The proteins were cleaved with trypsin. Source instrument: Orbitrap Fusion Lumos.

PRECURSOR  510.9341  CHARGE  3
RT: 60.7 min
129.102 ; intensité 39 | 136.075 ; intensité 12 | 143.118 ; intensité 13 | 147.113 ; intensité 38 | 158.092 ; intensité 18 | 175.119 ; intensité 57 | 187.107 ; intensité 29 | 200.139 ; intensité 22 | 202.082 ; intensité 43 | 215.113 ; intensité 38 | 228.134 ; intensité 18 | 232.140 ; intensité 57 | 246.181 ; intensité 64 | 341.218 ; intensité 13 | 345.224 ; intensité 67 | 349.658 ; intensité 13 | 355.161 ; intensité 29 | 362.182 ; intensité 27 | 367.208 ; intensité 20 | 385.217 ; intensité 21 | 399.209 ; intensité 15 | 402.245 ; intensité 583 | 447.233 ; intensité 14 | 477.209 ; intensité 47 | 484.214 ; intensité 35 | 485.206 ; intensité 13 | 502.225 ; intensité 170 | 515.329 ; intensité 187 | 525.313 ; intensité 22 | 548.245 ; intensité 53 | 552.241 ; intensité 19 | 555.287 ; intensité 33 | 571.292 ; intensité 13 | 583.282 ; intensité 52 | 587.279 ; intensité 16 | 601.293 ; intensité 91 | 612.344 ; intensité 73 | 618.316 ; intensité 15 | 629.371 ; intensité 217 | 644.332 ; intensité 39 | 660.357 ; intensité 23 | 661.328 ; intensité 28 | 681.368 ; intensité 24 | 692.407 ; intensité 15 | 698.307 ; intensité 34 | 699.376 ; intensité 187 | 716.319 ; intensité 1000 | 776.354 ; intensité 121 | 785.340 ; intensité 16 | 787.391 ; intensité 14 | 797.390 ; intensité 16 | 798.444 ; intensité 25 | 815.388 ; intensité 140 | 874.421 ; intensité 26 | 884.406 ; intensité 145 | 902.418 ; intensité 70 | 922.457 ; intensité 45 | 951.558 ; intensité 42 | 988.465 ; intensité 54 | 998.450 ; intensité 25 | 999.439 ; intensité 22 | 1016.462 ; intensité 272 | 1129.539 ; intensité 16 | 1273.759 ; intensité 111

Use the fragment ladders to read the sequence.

A precursor at m/z 510.9341 with charge 3+ means a neutral mass of 1529.780 Da.

y-ion ladder, read starting at the C-terminus, from H2O plus a proton (19.018):
y1 175.119: +156.101 = R
y2 232.140: +57.021 = G
y3 345.224: +113.084 = L/I
y4 402.245: +57.021 = G
y5 515.329: +113.084 = L/I
y6 629.371: +114.042 = N
Between the last y ion and the whole peptide (MH+): 901.42 = an unassigned stretch

b series (read from the N-terminus; start 1.007, a proton):
b ion 502.225: +501.218 = an unassigned stretch
b ion 601.293: +99.068 = V
b ion 716.319: +115.026 = D
b ion 815.388: +99.069 = V
b ion 902.418: +87.030 = S
b ion 1016.462: +114.044 = N
b ion 1129.539: +113.077 = L/I

The steps fix [501.218]VDVSNLGLGR, where a mass stands for residues that they leave open. Read L as L or I.

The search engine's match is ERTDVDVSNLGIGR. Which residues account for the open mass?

- ERTD: calculated 501.218, observed 501.218
Peptide mass: 1529.780 Da (calculated).

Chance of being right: 99%
Ions assigned: 158.092 y1-NH3 | 175.119 y1 | 187.107 internal-VS | 200.139 internal-NL-CO | 202.082 internal-SN | 215.113 y2-NH3 | 228.134 internal-NL | 232.140 y2 | 341.218 internal-LGIG | 345.224 y3 | 349.658 b6-H2O++ | 385.217 y4-NH3 | 402.245 y4 | 484.214 b4-H2O | 502.225 b4 | 515.329 y5 | 583.282 b5-H2O | 601.293 b5 | 612.344 y6-NH3 | 629.371 y6 | 698.307 b6-H2O | 699.376 y7-NH3 | 716.319 b6 | 787.391 a7 | 798.444 y8-NH3 | 815.388 b7 | 874.421 a8 | 884.406 b8-H2O | 902.418 b8 | 988.465 a9 | 998.450 b9-H2O | 999.439 b9-NH3 | 1016.462 b9 | 1129.539 b10